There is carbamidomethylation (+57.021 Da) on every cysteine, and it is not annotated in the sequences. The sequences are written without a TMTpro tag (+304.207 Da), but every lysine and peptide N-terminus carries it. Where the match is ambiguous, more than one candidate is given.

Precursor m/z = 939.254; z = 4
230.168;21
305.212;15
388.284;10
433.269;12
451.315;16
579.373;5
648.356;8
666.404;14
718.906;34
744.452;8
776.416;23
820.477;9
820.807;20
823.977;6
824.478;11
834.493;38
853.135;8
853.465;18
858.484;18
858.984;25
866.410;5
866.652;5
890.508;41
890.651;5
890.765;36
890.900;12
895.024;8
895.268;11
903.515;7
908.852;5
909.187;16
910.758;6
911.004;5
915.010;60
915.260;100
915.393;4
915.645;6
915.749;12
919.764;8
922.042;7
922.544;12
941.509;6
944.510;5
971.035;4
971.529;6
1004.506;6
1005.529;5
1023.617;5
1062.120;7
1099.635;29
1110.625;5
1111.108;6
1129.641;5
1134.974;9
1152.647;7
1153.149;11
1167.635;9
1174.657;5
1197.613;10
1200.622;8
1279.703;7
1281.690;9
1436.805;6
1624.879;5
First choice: QSQQPMKPIS[Phospho]PVKDPVS[Phospho]PASQK
Match confidence: near certain, 99%
PTMs: phosphorylation on S10 and phosphorylation on S17 | Formula: C135[13C]28H275N33[15N]8O51P2S | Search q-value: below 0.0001 | Taxon: Homo sapiens
Identified fragments:
230.168;21 unknown
305.212;15 whole tag
388.284;10 unknown
433.269;12 b1
451.315;16 y1
579.373;5 y2
648.356;8 b3
666.404;14 y3
718.906;34 b7++
744.452;8 int(PVKD)
776.416;23 b4
820.477;9 unknown
820.807;20 unknown
823.977;6 b9++
824.478;11 b9++ isotope
834.493;38 y5
853.135;8 b14+++
853.465;18 b14+++ isotope
858.484;18 b10-H3PO4++
858.984;25 b10-H3PO4++ isotope
866.410;5 unknown
866.652;5 unknown
890.508;41 unknown
890.651;5 unknown
890.765;36 unknown
890.900;12 unknown
895.024;8 unknown
895.268;11 unknown
903.515;7 y6-H3PO4
908.852;5 unknown
909.187;16 unknown
910.758;6 unknown
911.004;5 unknown
915.010;60 unknown
915.260;100 unknown
915.393;4 unknown
915.645;6 unknown
915.749;12 unknown
919.764;8 unknown
922.042;7 y12-H3PO4++
922.544;12 y12-H3PO4++ isotope
941.509;6 unknown
944.510;5 unknown
971.035;4 y12++
971.529;6 y12++ isotope
1004.506;6 b6
1005.529;5 b12++
1023.617;5 unknown
1062.120;7 unknown
1099.635;29 y8-H3PO4
1110.625;5 unknown
1111.108;6 unknown
1129.641;5 unknown
1134.974;9 unknown
1152.647;7 unknown
1153.149;11 unknown
1167.635;9 unknown
1174.657;5 unknown
1197.613;10 y8
1200.622;8 unknown
1279.703;7 unknown
1281.690;9 unknown
1436.805;6 b7
1624.879;5 unknown

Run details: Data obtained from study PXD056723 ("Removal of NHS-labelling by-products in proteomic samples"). Organisms in this study: Homo sapiens and Bos taurus. Sample details: strain: Expi293; material: cell line tryptic peptides; treatment: pooled quench conditions; extract: phosphopeptide enriched (Zr IMAC); pooled channels: Tris, hydroxylamine, methylamine quench. The proteins were cleaved with trypsin. How were the spectra acquired? On Orbitrap Ascend, using HCD.